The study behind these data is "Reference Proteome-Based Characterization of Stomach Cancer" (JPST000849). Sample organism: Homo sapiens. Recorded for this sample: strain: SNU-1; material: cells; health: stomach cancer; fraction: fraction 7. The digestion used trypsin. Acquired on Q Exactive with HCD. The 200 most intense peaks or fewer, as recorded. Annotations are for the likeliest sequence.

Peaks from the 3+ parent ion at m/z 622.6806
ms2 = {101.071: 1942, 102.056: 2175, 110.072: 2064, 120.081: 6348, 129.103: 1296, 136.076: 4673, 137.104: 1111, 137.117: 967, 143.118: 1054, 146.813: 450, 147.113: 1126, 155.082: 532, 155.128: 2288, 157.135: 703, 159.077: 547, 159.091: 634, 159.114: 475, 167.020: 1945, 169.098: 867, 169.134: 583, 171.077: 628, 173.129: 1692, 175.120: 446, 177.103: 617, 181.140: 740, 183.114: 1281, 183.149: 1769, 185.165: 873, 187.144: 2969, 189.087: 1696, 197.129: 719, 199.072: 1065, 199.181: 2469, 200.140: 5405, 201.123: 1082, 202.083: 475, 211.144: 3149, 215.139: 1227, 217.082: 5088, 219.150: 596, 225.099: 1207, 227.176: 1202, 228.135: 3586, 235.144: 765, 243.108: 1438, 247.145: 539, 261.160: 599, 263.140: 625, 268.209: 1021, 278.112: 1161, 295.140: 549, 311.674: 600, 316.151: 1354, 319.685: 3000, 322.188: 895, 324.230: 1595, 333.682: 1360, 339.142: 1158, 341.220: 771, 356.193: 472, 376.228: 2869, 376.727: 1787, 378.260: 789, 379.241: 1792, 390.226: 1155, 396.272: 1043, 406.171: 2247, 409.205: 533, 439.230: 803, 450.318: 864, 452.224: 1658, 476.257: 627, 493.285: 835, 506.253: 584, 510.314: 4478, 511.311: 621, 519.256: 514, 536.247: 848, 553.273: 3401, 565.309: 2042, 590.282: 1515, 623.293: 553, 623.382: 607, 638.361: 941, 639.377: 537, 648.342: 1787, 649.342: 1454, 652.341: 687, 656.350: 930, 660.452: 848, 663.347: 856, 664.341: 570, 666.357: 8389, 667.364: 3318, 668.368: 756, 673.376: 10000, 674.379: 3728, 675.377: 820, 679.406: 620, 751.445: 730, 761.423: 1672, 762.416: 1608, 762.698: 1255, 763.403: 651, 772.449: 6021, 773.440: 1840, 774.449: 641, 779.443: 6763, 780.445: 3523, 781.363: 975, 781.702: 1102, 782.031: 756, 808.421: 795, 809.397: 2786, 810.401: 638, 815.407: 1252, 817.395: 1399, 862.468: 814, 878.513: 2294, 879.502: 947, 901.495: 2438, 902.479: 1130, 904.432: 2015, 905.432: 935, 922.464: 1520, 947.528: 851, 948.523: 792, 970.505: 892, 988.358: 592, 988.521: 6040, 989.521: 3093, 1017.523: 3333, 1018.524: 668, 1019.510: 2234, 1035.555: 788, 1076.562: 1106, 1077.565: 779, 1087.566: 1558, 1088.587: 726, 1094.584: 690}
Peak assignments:
* 155.128 = y1
* 268.209 = y2
* 396.272 = y3
* 510.314 = y4
* 673.376 = y5
* 772.449 = y6
* 901.495 = y7
* 988.521 = y8
* 215.139 = b2
* 439.230 = b4
* 553.273 = b5
* 666.357 = b6
* 333.682 = b6²⁺
* 779.443 = b7
* 390.226 = b7²⁺
* 878.513 = b8
* 1094.584 = b10
* 137.117 = y1-H2O
* 378.260 = y3-H2O
* 379.241 = y3-NH3
* 493.285 = y4-NH3
* 247.145 = y4-NH3²⁺
* 656.350 = y5-NH3
* 970.505 = y8-H2O
* 197.129 = b2-H2O
* 536.247 = b5-NH3
* 648.342 = b6-H2O
* 761.423 = b7-H2O
* 762.416 = b7-NH3
* 947.528 = b9-H2O
* 1076.562 = b10-H2O
* 187.144 = a2
* 638.361 = a6
* 751.445 = a7
* 173.129 = int. LS-CO
* 183.114 = int. LS-H2O
* 189.087 = int. SE-CO
* 199.072 = int. SE-H2O
* 199.181 = int. LL-CO
* 200.140 = int. NL-CO
* 201.123 = int. LS
* 217.082 = int. SE
* 225.099 = int. SH
* 227.176 = int. LL
* 228.135 = int. NL
* 235.144 = int. VY-CO
* 243.108 = int. NQ
* 263.140 = int. VY
* 278.112 = int. YN
* 316.151 = int. VSE
* 339.142 = int. SHN
* 341.220 = int. NLL
* 356.193 = int. NQL
* 406.171 = int. YNQ
* 452.224 = int. LSHN
* 519.256 = int. YNQL
* 101.071 = imm. Q
* 102.056 = imm. E
* 110.072 = imm. H
* 136.076 = imm. Y
* 649.342 = b6-H2O M+1
* 667.364 = b6 M+1
* 668.368 = b6 M+2
* 674.379 = y5 M+1
* 675.377 = y5 M+2
* 780.445 = b7 M+1
* 948.523 = b9-H2O M+1
* 989.521 = y8 M+1
* 1077.565 = b10-H2O M+1
What it could be:
* TLSHNLLVSEVYNQLK(+8.01)	99%
Chemical formula: C77[13C]6H136N20[15N]2O26
Calculated monoisotopic mass: 1865.0138 Da
Protein's organism: Homo sapiens
Neutral mass: 1865.020 Da